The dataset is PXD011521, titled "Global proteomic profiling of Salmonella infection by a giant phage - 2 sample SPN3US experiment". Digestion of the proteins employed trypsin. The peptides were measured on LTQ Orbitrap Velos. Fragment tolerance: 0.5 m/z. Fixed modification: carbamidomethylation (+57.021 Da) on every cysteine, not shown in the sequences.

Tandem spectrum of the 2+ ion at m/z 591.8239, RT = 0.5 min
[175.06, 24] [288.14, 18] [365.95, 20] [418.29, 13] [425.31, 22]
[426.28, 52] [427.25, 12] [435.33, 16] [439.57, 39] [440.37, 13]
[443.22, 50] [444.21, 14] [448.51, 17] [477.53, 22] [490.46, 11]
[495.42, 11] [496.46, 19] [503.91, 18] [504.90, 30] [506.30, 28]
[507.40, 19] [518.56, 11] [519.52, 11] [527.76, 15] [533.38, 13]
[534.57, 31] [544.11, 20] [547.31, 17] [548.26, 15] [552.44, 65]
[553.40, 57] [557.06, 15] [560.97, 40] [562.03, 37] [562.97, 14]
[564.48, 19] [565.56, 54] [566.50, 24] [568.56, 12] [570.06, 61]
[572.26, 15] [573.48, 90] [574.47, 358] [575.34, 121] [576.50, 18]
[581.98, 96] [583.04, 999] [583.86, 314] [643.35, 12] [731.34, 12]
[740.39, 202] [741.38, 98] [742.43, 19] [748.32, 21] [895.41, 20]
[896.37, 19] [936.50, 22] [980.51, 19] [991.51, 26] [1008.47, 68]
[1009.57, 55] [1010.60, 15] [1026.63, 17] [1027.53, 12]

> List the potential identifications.
  QTGRPHAFLR - secure

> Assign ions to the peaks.
175.06 y1 | 425.31 b4-H2O | 426.28 b4-NH3 | 427.25 b4-NH3 M+1 | 443.22 b4 | 444.21 b4 M+1 | 506.30 y4 | 583.04 prec-H2O++ | 740.39 y6 | 741.38 y6 M+1 | 748.32 b7 | 895.41 b8 | 936.50 y8-NH3 | 991.51 b9-NH3 | 1008.47 b9 | 1009.57 b9 M+1

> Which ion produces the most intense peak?
It is prec-H2O++ at m/z 583.04: the whole peptide after loss of water.